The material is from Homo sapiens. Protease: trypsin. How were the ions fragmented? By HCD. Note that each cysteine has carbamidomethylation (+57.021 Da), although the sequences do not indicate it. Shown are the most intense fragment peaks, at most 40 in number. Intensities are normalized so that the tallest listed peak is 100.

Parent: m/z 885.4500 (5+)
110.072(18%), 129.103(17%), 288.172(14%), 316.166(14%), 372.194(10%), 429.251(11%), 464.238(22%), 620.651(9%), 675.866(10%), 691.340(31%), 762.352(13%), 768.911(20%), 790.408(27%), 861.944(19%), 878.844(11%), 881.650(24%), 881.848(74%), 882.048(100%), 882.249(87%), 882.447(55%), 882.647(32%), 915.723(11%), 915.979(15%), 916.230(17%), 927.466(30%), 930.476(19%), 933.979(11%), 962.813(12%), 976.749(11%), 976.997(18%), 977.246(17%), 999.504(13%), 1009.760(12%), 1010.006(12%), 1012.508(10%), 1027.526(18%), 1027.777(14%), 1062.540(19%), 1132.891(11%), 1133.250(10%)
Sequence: (+42.01)-QFLMSDKPLHLEASLDKEIYYHGEPISVNVHVTNNTNK
Certainty: 0.60
Measured neutral mass: 4422.214 Da
Ion assignments: y6 (691.340) | y7 (790.408) | y8 (927.466) | y8²⁺ (464.238) | y14²⁺ (768.911) | y16²⁺ (861.944) | y17²⁺ (930.476) | y17³⁺ (620.651) | y1-H2O (129.103) | p-H2O⁵⁺ (881.848) | p-NH3⁵⁺ (882.048) | imm H (110.072) | p-NH3⁵⁺ iso1 (882.249) | p-NH3⁵⁺ iso2 (882.447) | p-NH3⁵⁺ iso3 (882.647)